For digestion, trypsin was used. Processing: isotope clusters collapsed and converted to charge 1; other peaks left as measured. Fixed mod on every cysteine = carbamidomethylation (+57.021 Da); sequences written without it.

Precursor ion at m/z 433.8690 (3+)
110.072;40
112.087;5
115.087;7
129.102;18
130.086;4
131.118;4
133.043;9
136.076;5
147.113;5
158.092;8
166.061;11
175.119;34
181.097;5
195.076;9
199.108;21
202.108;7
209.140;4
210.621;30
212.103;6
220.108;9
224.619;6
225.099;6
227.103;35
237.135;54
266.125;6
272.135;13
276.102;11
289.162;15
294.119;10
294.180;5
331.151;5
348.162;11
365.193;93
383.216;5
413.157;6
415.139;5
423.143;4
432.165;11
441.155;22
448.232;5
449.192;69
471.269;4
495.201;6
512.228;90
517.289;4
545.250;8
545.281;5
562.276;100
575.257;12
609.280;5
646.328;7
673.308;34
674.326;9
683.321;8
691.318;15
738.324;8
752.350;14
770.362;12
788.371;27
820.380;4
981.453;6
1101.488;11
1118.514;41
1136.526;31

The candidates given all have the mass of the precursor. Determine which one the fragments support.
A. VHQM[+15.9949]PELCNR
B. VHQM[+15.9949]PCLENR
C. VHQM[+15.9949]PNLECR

A.

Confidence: 0.99
Fragment annotation: H immonium = 110.072 | R-NH3 immonium = 112.087 | C(cam) immonium = 133.043 | y1-NH3 = 158.092 | y1 = 175.119 | internal-PE-CO = 199.108 | a2 = 209.140 | y3++ = 225.099 | internal-PE = 227.103 | b2 = 237.135 | internal-HQ = 266.125 | y2-NH3 = 272.135 | internal-QM[+15.9949] = 276.102 | y2 = 289.162 | b3-NH3 = 348.162 | b3 = 365.193 | internal-HQM[+15.9949] = 413.157 | y3-NH3 = 432.165 | b4-CH4SO = 448.232 | y3 = 449.192 | b4-NH3 = 495.201 | b4 = 512.228 | y4-NH3 = 545.250 | b5-CH4SO = 545.281 | y4 = 562.276 | b5 = 609.280 | y5-H2O = 673.308 | b6-CH4SO = 674.326 | y5 = 691.318 | b6 = 738.324 | y6-H2O = 770.362 | y6 = 788.371 | y9-CH4SO = 1136.526